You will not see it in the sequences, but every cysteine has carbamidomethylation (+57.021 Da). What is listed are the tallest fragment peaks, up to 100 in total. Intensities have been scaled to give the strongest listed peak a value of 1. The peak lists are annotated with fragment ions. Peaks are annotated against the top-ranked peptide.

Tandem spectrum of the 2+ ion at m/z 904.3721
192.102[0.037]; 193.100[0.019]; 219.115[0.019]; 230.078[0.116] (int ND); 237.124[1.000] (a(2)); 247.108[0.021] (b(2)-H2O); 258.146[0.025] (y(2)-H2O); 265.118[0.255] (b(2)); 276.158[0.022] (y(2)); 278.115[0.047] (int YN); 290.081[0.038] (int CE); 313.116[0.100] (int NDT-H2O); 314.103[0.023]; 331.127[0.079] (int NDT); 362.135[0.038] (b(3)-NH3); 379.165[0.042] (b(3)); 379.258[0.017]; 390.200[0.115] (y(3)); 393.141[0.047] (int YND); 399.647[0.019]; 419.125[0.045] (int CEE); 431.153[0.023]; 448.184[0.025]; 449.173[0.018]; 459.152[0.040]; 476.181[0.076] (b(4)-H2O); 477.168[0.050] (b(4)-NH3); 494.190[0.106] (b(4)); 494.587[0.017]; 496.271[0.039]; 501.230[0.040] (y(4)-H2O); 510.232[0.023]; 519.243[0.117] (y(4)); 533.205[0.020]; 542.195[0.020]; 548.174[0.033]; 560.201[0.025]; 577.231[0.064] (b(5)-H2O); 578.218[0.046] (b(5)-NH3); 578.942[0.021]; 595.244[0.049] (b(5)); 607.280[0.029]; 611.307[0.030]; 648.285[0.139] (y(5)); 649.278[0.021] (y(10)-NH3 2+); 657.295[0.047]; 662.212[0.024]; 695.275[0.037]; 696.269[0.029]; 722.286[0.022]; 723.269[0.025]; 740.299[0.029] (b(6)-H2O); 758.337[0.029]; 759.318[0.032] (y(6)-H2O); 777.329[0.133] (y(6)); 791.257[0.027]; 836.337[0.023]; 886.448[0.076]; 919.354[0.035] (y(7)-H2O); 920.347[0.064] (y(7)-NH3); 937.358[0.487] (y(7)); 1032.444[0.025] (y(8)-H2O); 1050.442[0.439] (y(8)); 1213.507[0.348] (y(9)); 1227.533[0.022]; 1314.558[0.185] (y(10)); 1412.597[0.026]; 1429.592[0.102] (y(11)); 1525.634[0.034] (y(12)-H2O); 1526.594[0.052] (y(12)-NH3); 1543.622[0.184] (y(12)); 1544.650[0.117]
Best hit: TYNDTYICEEENEK
Confidence: firm
Mods: only the fixed ones
Elemental formula: C75H110N18O32S
Intensity explained: 83%
Bond coverage: 11 of 13
Precursor neutral mass: 1806.730 Da
Order not fixed by the main ion series: T1-Y2, E13-K14

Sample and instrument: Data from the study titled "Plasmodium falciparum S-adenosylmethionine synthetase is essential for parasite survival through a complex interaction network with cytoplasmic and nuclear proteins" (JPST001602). Sample conditions: organism: Plasmodium falciparum; strain: NF54; extract: streptavidin pull-down of biotinylated proteins; method: nanoLC-MS/MS Orbitrap Exploris 480 DDA positive mode. The digest was prepared with trypsin. Peptide fragmentation: HCD.